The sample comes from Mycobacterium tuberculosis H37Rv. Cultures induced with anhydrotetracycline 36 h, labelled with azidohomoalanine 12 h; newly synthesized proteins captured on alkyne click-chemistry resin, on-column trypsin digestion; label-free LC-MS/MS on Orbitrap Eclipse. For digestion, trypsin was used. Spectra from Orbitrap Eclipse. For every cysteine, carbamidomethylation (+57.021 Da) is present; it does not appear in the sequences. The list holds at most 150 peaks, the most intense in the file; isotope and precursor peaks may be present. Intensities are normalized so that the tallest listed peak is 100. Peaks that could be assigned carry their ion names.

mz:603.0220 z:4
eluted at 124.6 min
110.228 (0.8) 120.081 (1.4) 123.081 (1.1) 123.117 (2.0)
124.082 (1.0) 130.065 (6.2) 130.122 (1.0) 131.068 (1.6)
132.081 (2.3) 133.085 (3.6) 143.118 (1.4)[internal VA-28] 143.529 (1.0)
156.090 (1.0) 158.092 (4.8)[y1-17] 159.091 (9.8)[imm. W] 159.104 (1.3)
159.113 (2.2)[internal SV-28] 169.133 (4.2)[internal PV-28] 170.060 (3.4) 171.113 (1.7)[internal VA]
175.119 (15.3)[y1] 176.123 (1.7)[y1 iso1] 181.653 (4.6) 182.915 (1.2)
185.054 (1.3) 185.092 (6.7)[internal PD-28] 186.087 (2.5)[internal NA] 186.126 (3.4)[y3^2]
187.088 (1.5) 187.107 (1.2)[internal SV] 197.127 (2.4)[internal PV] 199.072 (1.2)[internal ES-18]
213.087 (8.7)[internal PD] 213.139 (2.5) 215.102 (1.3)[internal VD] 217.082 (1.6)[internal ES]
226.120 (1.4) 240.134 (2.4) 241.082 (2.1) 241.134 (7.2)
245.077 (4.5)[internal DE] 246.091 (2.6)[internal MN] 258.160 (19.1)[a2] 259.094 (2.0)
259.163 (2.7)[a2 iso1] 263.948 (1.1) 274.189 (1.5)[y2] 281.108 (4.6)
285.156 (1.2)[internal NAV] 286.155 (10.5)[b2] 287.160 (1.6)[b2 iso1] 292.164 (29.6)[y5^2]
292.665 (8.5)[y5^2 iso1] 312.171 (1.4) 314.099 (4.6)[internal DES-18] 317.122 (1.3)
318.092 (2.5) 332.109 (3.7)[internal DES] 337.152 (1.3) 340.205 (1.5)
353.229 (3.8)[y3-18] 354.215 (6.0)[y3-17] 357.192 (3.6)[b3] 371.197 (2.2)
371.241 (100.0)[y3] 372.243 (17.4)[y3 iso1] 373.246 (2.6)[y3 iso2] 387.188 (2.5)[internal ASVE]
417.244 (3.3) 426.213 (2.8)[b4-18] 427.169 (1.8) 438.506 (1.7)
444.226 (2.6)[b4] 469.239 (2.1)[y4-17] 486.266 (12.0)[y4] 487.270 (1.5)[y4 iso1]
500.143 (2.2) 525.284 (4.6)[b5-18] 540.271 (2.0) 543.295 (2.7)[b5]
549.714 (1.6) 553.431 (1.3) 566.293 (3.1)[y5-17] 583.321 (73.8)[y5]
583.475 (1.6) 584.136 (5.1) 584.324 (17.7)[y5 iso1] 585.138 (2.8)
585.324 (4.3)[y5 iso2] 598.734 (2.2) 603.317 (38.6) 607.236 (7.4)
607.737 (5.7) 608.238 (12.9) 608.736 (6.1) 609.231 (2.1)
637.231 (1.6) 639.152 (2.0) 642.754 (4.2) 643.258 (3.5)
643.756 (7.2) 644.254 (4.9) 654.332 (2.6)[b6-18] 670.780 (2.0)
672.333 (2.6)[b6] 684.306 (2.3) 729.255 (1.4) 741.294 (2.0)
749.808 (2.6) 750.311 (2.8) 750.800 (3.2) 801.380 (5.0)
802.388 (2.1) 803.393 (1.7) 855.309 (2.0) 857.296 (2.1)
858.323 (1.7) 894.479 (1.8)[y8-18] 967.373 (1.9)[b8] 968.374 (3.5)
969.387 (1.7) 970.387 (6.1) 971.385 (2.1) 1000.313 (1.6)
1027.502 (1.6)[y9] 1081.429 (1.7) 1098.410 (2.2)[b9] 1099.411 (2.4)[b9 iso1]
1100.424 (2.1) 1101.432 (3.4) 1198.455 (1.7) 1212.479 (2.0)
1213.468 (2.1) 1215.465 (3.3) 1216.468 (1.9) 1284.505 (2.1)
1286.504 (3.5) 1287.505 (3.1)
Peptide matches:
- WVASVEELMNAVDESIPDPVR with an iron(III) ion in place of three protons (+52.911 Da) (unlocalised) 0.90
Neutral mass: 2408.059 Da